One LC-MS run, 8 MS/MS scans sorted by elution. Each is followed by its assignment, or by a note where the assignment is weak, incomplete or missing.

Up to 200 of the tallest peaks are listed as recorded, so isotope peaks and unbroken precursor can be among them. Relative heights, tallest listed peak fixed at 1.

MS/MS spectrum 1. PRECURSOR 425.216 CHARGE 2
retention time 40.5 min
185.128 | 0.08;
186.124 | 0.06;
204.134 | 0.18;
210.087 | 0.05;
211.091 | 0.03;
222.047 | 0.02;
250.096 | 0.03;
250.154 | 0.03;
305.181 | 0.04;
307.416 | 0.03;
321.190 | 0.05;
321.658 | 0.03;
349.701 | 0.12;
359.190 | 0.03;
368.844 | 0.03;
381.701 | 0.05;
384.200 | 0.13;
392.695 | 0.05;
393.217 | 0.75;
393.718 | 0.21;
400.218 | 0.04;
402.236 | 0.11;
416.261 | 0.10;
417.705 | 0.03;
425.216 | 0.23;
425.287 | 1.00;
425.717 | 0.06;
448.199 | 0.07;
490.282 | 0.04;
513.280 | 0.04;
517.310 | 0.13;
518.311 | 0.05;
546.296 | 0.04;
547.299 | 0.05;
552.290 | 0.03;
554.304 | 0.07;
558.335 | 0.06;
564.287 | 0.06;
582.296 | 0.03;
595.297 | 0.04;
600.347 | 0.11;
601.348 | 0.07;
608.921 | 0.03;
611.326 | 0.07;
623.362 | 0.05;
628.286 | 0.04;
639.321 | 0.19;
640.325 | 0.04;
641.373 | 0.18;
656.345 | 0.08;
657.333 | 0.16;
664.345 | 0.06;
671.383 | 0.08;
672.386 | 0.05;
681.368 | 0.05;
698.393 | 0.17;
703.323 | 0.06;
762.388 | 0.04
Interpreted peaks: y2 (204.134) | y3 (305.181) | y4 (402.236) | y5 (558.335) | y7 (762.388) | y7(2+) (381.701) | b4 (448.199) | b7 (703.323) | y2-H2O (186.124) | y6-CH4SO (641.373) | y7-CH4SO (698.393) | y7-CH4SO(2+) (349.701) | b4-CH4SO (384.200) | b6-CH4SO (582.296) | b6-H2O (628.286) | b7-CH4SO (639.321) | precursor-CH4SO(2+) (393.217) | precursor(2+) (425.216) | precursor-CH4SO(2+) 13C (393.718) | precursor(2+) 13C (425.717) | b7-CH4SO 13C (640.325)
Suggested sequence: SGM[Oxidation]RPTGK (99%)
Molecular formula: C33H60N12O12S
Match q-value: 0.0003
Source protein: Tryptophan--tRNA ligase (trpS, Q8KGF5)
Residues: 8-15

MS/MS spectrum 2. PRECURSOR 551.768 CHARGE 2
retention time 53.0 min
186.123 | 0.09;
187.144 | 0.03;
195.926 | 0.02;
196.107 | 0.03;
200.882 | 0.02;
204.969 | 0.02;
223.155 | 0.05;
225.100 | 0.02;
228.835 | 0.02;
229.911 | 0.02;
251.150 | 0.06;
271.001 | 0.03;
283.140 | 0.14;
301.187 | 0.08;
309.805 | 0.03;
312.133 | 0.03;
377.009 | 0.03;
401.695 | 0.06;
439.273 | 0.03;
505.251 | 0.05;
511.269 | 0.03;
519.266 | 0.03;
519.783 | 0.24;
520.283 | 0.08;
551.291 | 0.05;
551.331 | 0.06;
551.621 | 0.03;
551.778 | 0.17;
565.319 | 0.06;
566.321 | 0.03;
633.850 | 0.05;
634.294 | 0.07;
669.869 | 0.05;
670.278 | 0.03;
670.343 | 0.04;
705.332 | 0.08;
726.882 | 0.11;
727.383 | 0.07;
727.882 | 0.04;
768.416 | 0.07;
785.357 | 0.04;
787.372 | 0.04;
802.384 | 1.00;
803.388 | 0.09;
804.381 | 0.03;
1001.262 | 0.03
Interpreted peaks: y4 (505.251) | y5 (634.294) | y6 (705.332) | y7 (802.384) | y7(2+) (401.695) | y7-NH3 (785.357) | b3-H2O (283.140) | GK internal (186.123) | y7 13C (803.388)
Suggested sequence: DGKPAEGSWR (90%)
Molecular formula: C47H71N15O16
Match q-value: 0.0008
Source protein: Probable phosphoketolase (CT1524, Q8KCA0)
Residues: 297-306

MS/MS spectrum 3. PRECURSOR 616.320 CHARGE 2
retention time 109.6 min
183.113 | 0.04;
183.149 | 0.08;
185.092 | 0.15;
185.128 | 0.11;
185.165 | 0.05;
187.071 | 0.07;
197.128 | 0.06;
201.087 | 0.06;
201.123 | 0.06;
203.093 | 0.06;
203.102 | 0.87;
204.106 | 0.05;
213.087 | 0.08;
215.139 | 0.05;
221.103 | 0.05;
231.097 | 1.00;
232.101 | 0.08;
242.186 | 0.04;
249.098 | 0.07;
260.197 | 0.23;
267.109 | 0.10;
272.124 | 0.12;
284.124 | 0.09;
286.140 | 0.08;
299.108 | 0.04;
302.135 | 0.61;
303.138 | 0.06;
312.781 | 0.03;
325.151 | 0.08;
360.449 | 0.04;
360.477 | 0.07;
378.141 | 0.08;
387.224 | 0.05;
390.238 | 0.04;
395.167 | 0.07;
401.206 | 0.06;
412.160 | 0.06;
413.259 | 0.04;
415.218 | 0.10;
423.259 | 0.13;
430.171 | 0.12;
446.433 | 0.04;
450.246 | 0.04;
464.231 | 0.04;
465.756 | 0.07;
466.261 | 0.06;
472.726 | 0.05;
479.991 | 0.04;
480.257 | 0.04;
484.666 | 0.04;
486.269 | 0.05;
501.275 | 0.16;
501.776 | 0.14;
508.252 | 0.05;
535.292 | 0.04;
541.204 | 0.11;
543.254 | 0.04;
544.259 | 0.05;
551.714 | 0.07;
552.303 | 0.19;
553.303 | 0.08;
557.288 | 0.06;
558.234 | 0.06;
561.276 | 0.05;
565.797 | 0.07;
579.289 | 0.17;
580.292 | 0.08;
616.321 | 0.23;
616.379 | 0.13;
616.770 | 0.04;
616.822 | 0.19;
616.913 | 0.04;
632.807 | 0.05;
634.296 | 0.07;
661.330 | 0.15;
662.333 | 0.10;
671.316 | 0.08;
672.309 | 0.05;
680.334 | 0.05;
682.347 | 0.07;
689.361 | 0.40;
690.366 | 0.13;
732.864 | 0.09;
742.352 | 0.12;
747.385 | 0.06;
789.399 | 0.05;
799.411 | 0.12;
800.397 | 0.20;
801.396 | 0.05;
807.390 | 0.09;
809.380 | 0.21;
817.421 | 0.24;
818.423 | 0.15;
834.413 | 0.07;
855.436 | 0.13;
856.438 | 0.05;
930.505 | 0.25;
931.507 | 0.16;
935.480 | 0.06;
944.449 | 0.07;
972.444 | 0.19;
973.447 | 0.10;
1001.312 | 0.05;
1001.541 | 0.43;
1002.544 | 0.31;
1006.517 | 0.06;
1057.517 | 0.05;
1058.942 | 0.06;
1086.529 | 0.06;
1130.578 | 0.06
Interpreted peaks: y2 (260.197) | y3 (423.259) | y4 (552.303) | y5 (689.361) | y6 (817.421) | y7 (930.505) | y7(2+) (465.756) | y8 (1001.541) | y8(2+) (501.275) | y9 (1130.578) | y9(2+) (565.797) | b2 (231.097) | b3 (302.135) | b4 (415.218) | b6 (680.334) | b7 (809.380) | b8 (972.444) | y2-H2O (242.186) | y6-H2O (799.411) | y6-NH3 (800.397) | y9-NH3(2+) (557.288) | b2-H2O (213.087) | b3-H2O (284.124) | a2 (203.102) | a4 (387.224) | a8 (944.449) | precursor(2+) (616.321) | AL internal (185.128) | EA internal (201.087) | HE-H2O internal (249.098) | HE internal (267.109) | QHE internal (395.167) | HEY-H2O internal (412.160) | HEY internal (430.171) | ALQH internal (450.246) | LQHE internal (508.252) | HEYL internal (543.254) | QHEY internal (558.234) | a2 13C (204.106) | b2 13C (232.101) | b3 13C (303.138) | y7(2+) 13C (466.261) | y8(2+) 13C (501.776) | y4 13C (553.303) | precursor(2+) 13C (616.822) | y5 13C (690.366) | y6-NH3 13C (801.396) | y6 13C (818.423) | y7 13C (931.507) | b8 13C (973.447) | y8 13C (1002.544)
Suggested sequence: TEALQHEYLK (99%)
Molecular formula: C55H86N14O18
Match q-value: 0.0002
Source protein: Branched-chain-amino-acid aminotransferase (ilvE, Q8KC21)
Residues: 279-288

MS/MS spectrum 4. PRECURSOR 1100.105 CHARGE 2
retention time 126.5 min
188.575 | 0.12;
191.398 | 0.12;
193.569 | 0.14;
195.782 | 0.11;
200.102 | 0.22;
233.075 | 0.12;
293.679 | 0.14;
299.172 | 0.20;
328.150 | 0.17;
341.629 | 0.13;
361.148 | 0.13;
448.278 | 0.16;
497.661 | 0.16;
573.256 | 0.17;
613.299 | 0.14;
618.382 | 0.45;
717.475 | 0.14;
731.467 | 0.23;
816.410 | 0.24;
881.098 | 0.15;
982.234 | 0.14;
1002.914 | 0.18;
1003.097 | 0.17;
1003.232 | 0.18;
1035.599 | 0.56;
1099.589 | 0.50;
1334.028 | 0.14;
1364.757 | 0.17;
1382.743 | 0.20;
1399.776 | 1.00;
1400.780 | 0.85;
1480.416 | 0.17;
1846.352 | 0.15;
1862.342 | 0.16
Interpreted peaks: y4 (448.278) | y6 (618.382) | y7 (731.467) | y13 (1399.776) | b3 (299.172) | y13-NH3 (1382.743) | PTE internal (328.150) | y13 13C (1400.780)
Suggested sequence: VAQATSQLPTEVNQIGISTIK at M+1 (90%)
Molecular formula: C95H164N26O33
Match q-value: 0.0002
Source protein: Multidrug resistance protein, AcrB/AcrD family (CT1287, Q8KCX0)
Residues: 111-131

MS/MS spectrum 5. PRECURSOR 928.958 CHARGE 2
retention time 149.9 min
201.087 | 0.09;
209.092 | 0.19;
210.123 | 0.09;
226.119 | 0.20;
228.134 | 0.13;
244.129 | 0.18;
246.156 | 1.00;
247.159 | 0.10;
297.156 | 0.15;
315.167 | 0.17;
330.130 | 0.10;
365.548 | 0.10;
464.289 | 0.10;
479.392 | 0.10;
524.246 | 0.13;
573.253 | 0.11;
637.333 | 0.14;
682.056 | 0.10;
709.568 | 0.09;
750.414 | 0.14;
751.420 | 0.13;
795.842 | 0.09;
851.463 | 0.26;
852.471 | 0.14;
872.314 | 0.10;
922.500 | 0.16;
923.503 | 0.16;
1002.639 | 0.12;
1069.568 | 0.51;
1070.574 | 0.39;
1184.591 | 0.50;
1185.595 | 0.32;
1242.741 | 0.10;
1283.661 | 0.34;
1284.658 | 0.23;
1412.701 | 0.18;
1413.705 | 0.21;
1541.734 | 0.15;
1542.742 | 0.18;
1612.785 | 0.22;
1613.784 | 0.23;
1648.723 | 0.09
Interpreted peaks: y2 (246.156) | y4 (524.246) | y5 (637.333) | y6 (750.414) | y7 (851.463) | y8 (922.500) | y9 (1069.568) | y10 (1184.591) | y11 (1283.661) | y12 (1412.701) | y13 (1541.734) | y14 (1612.785) | b2 (244.129) | b3 (315.167) | b5 (573.253) | b2-H2O (226.119) | b3-H2O (297.156) | AE internal (201.087) | AEE internal (330.130) | y2 13C (247.159) | y6 13C (751.420) | y7 13C (852.471) | y8 13C (923.503) | y9 13C (1070.574) | y10 13C (1185.595) | y11 13C (1284.658) | y12 13C (1413.705) | y13 13C (1542.742) | y14 13C (1613.784)
Suggested sequence: DKAEEVDFATLLYDAR at M+1 (99%)
Molecular formula: C82H126N20O29
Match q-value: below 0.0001
Source protein: Uncharacterized protein (CT0828, Q8KE62)
Residues: 197-212

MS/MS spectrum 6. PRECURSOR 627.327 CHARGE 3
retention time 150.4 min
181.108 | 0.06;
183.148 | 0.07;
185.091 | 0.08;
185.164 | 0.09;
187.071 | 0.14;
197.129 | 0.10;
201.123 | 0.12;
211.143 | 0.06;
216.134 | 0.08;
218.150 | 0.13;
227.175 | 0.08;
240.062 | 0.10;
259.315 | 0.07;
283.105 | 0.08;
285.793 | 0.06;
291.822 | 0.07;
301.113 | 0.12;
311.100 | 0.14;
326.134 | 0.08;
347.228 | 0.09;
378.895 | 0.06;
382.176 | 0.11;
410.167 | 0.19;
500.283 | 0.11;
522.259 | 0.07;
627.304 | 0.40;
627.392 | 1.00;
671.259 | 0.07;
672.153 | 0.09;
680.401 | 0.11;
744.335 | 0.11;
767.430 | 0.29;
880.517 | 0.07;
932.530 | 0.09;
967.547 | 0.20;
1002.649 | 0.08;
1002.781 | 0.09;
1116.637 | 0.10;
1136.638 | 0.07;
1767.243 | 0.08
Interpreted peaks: y3 (347.228) | y6 (680.401) | y7 (767.430) | y8 (880.517) | y9 (967.547) | b8 (744.335) | y2-H2O (216.134) | GEN-H2O internal (283.105) | GEN internal (301.113)
Suggested sequence: VGVGGENMPASLSSFVLSK at M+1 (90%)
Molecular formula: C82H135N21O27S
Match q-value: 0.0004
Source protein: Peptidyl-tRNA hydrolase (pth, Q8KD05)
Residues: 129-147

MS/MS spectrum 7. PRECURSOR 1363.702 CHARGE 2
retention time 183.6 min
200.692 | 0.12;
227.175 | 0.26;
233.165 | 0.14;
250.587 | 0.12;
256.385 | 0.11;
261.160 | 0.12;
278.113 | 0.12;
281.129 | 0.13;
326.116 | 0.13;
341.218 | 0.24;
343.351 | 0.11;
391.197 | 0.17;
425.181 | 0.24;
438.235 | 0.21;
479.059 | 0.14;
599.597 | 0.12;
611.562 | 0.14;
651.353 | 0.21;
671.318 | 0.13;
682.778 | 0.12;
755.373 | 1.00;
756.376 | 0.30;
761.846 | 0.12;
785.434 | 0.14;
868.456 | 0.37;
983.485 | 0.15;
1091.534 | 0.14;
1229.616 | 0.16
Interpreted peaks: y4 (438.235) | y7 (755.373) | y8 (868.456) | y9 (983.485) | y11 (1229.616) | b2 (227.175) | b3 (341.218) | b5 (651.353) | FI-CO internal (233.165) | FI internal (261.160) | NY internal (278.113) | INY internal (391.197) | NYF internal (425.181) | y7 13C (756.376)
Suggested sequence: LINYFIINDNLYFVDLPGYGYAK at M+1 (90%)
Molecular formula: C133H189N27O35
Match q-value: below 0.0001
Source protein: Probable GTP-binding protein EngB (engB, Q8KAK5)
Residues: 61-83

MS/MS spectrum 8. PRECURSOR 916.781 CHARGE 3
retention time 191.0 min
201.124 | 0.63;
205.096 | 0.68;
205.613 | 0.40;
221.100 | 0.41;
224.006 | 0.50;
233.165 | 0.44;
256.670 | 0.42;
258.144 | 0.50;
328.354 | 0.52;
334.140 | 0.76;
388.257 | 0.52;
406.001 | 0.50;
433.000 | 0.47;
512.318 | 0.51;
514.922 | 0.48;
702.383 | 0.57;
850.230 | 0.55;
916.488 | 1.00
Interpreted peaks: y3 (388.257) | y6 (702.383) | b2 (205.096) | b3 (334.140) | y2-NH3 (258.144)
Suggested sequence: GFEVNTLTVVAMESYEQFAENLQK at M+1 (60%)

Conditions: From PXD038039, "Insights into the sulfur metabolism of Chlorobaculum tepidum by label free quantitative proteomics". The sample was taken from Chlorobaculum tepidum TLS. Recorded for this sample: material: whole cell lysate; time: 40 hours post incubation. Proteins were proteolysed with trypsin. Fragmentation = HCD.